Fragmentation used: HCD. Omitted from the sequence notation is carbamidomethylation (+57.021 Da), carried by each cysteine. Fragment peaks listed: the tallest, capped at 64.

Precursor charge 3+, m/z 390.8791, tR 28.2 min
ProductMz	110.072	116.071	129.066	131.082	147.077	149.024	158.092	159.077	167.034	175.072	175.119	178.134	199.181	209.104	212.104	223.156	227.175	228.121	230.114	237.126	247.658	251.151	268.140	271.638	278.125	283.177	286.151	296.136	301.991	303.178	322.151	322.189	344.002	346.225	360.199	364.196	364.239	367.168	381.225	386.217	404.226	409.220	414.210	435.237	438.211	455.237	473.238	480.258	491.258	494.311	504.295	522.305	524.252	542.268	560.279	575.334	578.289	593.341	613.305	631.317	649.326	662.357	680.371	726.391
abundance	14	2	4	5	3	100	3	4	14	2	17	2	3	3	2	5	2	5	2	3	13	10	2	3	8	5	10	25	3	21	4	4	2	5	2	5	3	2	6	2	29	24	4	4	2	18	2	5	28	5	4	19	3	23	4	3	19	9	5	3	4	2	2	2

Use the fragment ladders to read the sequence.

Given a precursor m/z of 390.8791 and a charge of 3+, the neutral mass equals 1169.615 Da.

Beginning at water plus a proton (19.018), read the y ions from the C-terminus:
y1 175.119: +156.101 = R
y2 303.178: +128.059 = Q
y3 404.226: +101.048 = T
y4 491.258: +87.032 = S
y5 578.289: +87.031 = S
y6 649.326: +71.037 = A
Remaining mass between the last y ion and MH+: 521.30 = an open gap

b-ion ladder, read starting at the N-terminus, from a single proton (1.007):
b2 159.077: +158.070 = possibly A + S, or G + T
b3 296.136: +137.059 = H
b4 409.220: +113.084 = L/I
b5 522.305: +113.085 = L/I
b6 593.341: +71.036 = A
b7 680.371: +87.030 = S

Reading, N- to C-terminus: {158.070}HLLASSTQR (unresolved stretches are given as masses). Read L as L or I.

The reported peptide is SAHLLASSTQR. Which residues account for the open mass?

SA accounts for the 158.070 gap (calc. 158.069).
Calculated mass 1169.615 Da; observed 1169.615 Da.

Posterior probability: 99%
Peak assignments: imm H = 110.072; a2 = 131.082; internal-SS-CO = 147.077; y1-NH3 = 158.092; b2 = 159.077; internal-SS = 175.072; y1 = 175.119; internal-LL-CO = 199.181; internal-AH = 209.104; internal-TQ-H2O = 212.104; internal-HL-CO = 223.156; internal-LL = 227.175; internal-TQ = 230.114; y4-H2O 2+ = 237.126; internal-HL = 251.151; a3 = 268.140; b3-H2O = 278.125; y2-NH3 = 286.151; b3 = 296.136; y2 = 303.178; internal-AHL = 322.189; a4 = 381.225; y3-H2O = 386.217; y3 = 404.226; b4 = 409.220; y4 = 491.258; a5 = 494.311; b5-H2O = 504.295; b5 = 522.305; y5-H2O = 560.279; b6-H2O = 575.334; y5 = 578.289; b6 = 593.341; y6-H2O = 631.317; y6 = 649.326; b7-H2O = 662.357; b7 = 680.371